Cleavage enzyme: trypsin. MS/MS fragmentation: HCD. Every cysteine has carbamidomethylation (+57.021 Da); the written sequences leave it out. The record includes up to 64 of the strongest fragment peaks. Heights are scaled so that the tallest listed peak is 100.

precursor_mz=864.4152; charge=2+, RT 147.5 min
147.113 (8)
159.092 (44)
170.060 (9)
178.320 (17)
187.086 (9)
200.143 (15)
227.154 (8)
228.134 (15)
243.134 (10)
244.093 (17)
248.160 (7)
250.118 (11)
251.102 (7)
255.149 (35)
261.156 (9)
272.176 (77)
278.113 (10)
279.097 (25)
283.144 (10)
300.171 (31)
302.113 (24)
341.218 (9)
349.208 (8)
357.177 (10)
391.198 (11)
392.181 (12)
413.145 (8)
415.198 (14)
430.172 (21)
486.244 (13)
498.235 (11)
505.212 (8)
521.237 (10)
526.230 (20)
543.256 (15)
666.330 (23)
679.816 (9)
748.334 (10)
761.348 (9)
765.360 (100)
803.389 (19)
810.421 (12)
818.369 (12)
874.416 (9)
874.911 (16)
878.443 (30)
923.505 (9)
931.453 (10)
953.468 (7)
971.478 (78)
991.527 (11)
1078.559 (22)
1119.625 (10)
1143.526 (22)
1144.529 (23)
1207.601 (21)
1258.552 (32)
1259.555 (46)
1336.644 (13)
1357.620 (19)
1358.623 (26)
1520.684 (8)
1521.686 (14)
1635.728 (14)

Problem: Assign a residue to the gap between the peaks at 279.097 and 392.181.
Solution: gap=113.084; residue=leucine or isoleucine (L/I); residue mass=113.084

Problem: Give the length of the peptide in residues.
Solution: Peptide length = 14 residues.

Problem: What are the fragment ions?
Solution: y1 at 147.113 | a2 at 251.102 | y2 at 261.156 | b2 at 279.097 | b3 at 392.181 | int. PFME at 505.212 | y4 at 521.237 | y6-NH3 at 748.334 | y6 at 765.360 | y7 at 878.443 | y8 at 991.527 | y9 at 1078.559 | y11 at 1336.644

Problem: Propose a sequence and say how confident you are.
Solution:
1. YDLEESLLPFMENK (secure)
Apparently also in the isolation window: WLQDWILNYVDGDPAHSTETTK (3+, m/z 863.75): y2 at 248.160 | b2 at 300.171 | y3 at 349.208 | b4 at 543.256 | y6 at 666.330 | y7 at 803.389 | y9 at 971.478 | y11 at 1143.526 | y12 at 1258.552 | y13 at 1357.620 | y14 at 1520.684